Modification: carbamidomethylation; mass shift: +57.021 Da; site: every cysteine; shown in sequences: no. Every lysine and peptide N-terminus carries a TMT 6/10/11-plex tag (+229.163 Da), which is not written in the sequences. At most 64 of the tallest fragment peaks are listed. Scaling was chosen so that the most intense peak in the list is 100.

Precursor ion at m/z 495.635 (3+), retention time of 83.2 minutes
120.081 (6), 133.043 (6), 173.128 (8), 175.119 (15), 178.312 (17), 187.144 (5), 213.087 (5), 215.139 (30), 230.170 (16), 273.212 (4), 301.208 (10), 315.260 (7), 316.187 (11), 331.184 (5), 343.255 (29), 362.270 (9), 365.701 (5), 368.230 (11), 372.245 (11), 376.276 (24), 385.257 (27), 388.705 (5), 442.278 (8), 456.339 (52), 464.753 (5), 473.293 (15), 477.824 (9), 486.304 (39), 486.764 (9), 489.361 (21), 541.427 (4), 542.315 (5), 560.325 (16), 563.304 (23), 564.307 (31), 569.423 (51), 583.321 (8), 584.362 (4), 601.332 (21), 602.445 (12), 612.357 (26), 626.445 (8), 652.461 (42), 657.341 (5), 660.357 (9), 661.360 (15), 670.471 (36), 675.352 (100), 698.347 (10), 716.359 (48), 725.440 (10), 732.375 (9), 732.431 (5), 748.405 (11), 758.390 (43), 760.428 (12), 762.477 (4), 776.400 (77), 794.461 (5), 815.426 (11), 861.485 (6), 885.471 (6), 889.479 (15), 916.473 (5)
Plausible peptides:
1. IILTVDDTPIR 99%
PTMs: only the fixed ones
Chemical formula: C64[13C]4H118N15[15N]O20
Monoisotopic mass: 1483.8813 Da
Species: Arabidopsis thaliana
Order taken from the database: P9-I10
Ion assignments: {"175.12": "y1", "230.17": "cleaved tag", "315.26": "a1", "343.26": "b1", "368.23": "y3-NH3", "385.26": "y3", "456.34": "b2", "486.30": "y4", "541.43": "a3", "569.42": "b3", "583.32": "y5-H2O", "601.33": "y5", "652.46": "b4-H2O", "670.47": "b4", "698.35": "y6-H2O", "716.36": "y6", "815.43": "y7", "916.47": "y8"}
Probable second peptide in the scan: VGPEICLLK (3+), giving y1 376.28, y2 489.36, y3 602.45, b4 612.36, b5 725.44, y4 762.48, b6 885.47

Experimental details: The sample is from Arabidopsis thaliana. Sample details: strain: Col-4; material: seedlings; genotype: wild type; medium: half-strength Murashige and Skoog, 1% sucrose, agar; fraction: 5. For digestion, trypsin was used. Measured on Orbitrap Fusion Lumos (HCD).